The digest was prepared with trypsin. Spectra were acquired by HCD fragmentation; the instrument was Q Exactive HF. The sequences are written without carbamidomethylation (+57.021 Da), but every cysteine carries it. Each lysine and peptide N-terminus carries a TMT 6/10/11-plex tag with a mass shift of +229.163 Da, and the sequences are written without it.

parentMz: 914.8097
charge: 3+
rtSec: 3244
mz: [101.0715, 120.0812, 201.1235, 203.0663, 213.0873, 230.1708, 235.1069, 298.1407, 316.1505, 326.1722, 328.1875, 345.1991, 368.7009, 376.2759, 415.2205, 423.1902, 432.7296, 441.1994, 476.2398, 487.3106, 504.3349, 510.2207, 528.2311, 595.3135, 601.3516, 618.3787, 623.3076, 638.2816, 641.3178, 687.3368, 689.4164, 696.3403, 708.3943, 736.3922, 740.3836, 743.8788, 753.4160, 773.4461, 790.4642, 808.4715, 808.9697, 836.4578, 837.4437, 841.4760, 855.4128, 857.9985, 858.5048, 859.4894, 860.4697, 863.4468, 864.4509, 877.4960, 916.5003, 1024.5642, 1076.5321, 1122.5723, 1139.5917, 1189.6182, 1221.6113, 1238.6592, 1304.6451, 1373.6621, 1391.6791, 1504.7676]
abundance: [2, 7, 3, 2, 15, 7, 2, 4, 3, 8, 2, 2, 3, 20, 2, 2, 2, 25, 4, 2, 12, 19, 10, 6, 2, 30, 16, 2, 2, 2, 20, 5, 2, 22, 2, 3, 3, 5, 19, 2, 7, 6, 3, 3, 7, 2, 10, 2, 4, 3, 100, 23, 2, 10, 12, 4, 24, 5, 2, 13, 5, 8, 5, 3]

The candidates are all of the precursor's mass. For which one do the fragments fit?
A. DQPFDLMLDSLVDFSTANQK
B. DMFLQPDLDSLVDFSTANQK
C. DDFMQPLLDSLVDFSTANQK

B = DMFLQPDLDSLVDFSTANQK.

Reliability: 0.99
Fragment annotation: [(376.2759, "y1 +K"), (504.3349, "y2 +Q"), (618.3787, "y3 +N"), (689.4164, "y4 +A"), (790.4642, "y5 +T"), (877.4960, "y6 +S"), (1024.5642, "y7 +F"), (1139.5917, "y8 +D"), (1238.6592, "y9 +V"), (345.1991, "b1 +D"), (476.2398, "b2 +M"), (623.3076, "b3 +F"), (736.3922, "b4 +L"), (864.4509, "b5 +Q"), (1076.5321, "b7 +PD"), (1189.6182, "b8 +L"), (1304.6451, "b9 +D"), (1391.6791, "b10 +S"), (1504.7676, "b11 +L"), (487.3106, "y2-NH3"), (601.3516, "y3-NH3"), (859.4894, "y6-H2O"), (860.4697, "y6-NH3"), (1122.5723, "y8-NH3"), (1373.6621, "b10-H2O"), (595.3135, "a3"), (708.3943, "a4"), (836.4578, "a5"), (201.1235, "internal SL"), (203.0663, "internal DS"), (213.0873, "internal PD"), (235.1069, "internal FS"), (298.1407, "internal LDS-H2O"), (316.1505, "internal LDS"), (326.1722, "internal PDL"), (328.1875, "internal LVD"), (415.2205, "internal DSLV"), (441.1994, "internal PDLD"), (528.2311, "internal PDLDS"), (641.3178, "internal PDLDSL"), (101.0715, "imm. Q"), (120.0812, "imm. F"), (230.1708, "cleaved tag")]